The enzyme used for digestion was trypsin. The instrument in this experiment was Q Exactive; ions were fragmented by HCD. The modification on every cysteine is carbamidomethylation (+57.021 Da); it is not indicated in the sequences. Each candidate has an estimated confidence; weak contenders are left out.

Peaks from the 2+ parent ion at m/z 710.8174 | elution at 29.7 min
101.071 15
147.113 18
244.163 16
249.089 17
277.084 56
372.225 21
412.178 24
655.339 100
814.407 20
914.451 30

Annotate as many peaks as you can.
147.113 = y1 | 244.163 = y2 | 372.225 = y3 | 655.339 = y6 | 914.451 = y9 | 277.084 = b2 | 249.089 = a2 | 412.178 = internal-PGEQ | 101.071 = immonium Q

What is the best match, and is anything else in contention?
M(ox)ETETSAPGEQPK
Match confidence: 99%